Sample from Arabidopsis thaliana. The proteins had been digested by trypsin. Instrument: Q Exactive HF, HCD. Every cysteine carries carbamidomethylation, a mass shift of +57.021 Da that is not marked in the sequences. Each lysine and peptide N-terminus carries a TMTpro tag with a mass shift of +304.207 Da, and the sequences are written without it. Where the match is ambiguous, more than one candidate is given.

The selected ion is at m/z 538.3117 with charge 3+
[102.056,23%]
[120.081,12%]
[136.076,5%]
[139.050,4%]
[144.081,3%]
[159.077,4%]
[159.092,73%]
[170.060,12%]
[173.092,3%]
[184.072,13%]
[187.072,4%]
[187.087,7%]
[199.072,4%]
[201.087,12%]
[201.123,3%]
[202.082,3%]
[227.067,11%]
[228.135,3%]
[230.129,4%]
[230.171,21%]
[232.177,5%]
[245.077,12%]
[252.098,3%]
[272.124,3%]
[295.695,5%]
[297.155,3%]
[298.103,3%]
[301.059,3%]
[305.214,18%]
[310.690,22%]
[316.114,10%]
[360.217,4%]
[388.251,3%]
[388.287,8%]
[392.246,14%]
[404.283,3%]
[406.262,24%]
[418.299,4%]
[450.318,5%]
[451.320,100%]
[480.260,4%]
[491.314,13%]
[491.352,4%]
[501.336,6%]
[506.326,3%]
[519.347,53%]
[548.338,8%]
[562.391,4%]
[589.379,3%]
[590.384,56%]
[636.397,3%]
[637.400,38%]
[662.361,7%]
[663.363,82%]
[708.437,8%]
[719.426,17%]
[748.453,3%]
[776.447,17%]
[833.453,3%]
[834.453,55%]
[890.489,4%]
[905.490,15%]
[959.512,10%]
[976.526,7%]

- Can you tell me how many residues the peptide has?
  It contains 9 residues.

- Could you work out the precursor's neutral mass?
  Neutral mass: 1611.913 Da; formula: (m/z − 1.00728) × 3.

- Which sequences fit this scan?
  TLAEDAAWK (confidence 0.99)

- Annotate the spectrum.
  451.320,y1
637.400,y2
708.437,y3
406.262,b1
519.347,b2
590.384,b3
719.426,b4
834.453,b5
905.490,b6
976.526,b7
310.690,y2-NH3++
501.336,b2-H2O
491.352,a2
562.391,a3
159.077,internal DA-CO
173.092,internal AE-CO
187.072,internal DA
201.087,internal AE
227.067,internal ED-H2O
245.077,internal ED
298.103,internal AED-H2O
316.114,internal AED
102.056,imm(E)
159.092,imm(W)
305.214,whole tag

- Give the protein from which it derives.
  At5g19440 (At5g19440, Q29Q34), residues 170 to 178; it is shared, with other genes numbering 2.